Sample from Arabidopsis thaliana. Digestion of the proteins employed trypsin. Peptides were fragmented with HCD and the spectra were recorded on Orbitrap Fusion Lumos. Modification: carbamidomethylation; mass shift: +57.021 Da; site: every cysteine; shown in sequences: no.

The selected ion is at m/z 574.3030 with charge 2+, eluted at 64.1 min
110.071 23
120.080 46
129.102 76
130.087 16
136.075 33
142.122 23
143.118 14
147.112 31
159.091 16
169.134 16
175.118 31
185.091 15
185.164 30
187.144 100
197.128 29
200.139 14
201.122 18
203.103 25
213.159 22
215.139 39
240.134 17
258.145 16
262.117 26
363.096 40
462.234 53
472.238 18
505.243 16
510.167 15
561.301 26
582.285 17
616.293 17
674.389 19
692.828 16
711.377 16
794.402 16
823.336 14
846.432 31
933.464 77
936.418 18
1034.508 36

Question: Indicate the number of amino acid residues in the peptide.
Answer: It has 10 residues.

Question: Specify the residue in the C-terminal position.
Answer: Residue: lysine (K).

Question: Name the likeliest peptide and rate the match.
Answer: {"LTSGDIVWEK": 0.99}

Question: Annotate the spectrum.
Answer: 129.102 [y1-H2O], 130.087 [y1-NH3], 147.112 [y1], 159.091 [imm. W], 185.164 [internal IV-CO], 187.144 [a2], 197.128 [b2-H2O], 213.159 [internal IV], 215.139 [b2], 258.145 [y2-H2O], 462.234 [y3], 561.301 [y4], 674.389 [y5], 846.432 [y7], 933.464 [y8], 1034.508 [y9]